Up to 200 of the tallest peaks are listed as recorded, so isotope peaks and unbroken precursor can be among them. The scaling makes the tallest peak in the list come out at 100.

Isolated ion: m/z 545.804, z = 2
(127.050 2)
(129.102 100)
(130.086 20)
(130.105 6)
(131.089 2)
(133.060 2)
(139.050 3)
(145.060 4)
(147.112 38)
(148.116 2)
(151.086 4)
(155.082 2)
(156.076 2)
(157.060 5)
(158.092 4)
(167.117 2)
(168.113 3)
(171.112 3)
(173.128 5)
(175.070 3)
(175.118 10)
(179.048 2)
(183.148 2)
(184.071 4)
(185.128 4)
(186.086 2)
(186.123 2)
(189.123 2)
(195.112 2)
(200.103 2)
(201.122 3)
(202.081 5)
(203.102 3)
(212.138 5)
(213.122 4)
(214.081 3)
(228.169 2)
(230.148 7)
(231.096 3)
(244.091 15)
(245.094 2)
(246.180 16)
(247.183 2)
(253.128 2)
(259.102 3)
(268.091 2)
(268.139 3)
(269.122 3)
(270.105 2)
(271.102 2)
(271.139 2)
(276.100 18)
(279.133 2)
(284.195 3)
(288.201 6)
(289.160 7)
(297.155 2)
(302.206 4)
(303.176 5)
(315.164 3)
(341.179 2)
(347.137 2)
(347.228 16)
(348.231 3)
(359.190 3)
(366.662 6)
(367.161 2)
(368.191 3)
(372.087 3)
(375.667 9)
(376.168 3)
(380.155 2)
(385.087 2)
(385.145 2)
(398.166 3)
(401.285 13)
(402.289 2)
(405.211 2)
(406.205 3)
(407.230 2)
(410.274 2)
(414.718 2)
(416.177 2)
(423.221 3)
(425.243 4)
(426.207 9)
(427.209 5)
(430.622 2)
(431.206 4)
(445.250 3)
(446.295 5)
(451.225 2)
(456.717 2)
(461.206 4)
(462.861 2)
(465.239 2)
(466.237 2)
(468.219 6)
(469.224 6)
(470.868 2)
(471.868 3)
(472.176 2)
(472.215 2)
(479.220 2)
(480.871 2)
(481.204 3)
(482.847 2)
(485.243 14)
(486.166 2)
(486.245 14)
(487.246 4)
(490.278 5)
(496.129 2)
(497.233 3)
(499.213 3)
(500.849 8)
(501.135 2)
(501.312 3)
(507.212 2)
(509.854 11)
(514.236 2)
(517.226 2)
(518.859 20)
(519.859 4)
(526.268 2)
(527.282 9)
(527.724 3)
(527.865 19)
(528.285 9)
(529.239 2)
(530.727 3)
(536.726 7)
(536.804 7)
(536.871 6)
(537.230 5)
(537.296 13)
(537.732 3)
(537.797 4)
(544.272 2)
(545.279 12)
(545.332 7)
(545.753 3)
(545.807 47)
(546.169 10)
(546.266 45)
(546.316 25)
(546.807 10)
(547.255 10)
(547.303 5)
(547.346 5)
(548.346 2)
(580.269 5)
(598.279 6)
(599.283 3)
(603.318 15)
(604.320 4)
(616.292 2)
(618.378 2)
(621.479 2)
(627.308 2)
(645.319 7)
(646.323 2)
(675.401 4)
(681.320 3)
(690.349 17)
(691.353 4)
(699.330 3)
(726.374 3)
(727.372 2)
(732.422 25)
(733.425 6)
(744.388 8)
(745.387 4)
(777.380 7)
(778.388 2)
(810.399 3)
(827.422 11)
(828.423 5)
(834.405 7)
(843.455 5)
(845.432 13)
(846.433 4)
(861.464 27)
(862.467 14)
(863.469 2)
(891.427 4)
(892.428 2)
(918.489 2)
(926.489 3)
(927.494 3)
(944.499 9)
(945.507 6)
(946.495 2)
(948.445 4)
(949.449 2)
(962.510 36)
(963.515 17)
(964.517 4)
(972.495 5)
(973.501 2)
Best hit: KTEGGATVTVK 99%
Modifications: none | Chemical formula: C46H83N13O17 | Theoretical neutral mass: 1089.6030 Da | Bonds covered: 9 of 10 | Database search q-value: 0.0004 | Protein: Myosin-4 (Myh4, Q5SX39) | Protein positions: 63-73 | Organism: Mus musculus | Cleavage: one end was not made by the enzyme | Residues whose order the peaks leave open: A6-T7
Assignments: 129.10 is y1-H2O, 130.09 is y1-NH3, 130.11 is y1-H2O isotope, 131.09 is y1-NH3 isotope, 147.11 is y1, 148.12 is y1 isotope, 186.09 is GGA internal, 212.14 is b2-H2O, 213.12 is b2-NH3, 228.17 is y2-H2O, 230.15 is b2, 244.09 is EGG internal, 245.09 is EGG internal isotope, 246.18 is y2, 247.18 is y2 isotope, 341.18 is b3-H2O, 347.23 is y3, 348.23 is y3 isotope, 359.19 is b3, 423.22 is b9++, 446.30 is y4, 536.80 is precursor-H2O++, 537.30 is precursor-NH3++, 537.80 is precursor-NH3++ isotope, 545.81 is precursor++, 618.38 is y6, 627.31 is b7-H2O, 645.32 is b7, 646.32 is b7 isotope, 675.40 is y7, 726.37 is b8-H2O, 727.37 is b8-H2O isotope, 732.42 is y8, 733.43 is y8 isotope, 744.39 is b8, 745.39 is b8 isotope, 827.42 is b9-H2O, 828.42 is b9-H2O isotope, 843.46 is y9-H2O, 845.43 is b9, 846.43 is b9 isotope, 861.46 is y9, 862.47 is y9 isotope, 863.47 is y9 2nd isotope, 926.49 is b10-H2O, 927.49 is b10-H2O isotope, 944.50 is b10, 945.51 is b10 isotope, 962.51 is y10, 963.52 is y10 isotope, 964.52 is y10 2nd isotope

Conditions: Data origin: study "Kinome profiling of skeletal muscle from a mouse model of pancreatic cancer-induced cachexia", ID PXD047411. The origin of the sample is Mus musculus. Sample conditions: strain: C57BL/6J; material: quadriceps muscle; extract: multiplexed kinase inhibitor bead enrichment. Cleavage enzyme: trypsin. Recorded with HCD fragmentation (instrument: Q Exactive HF).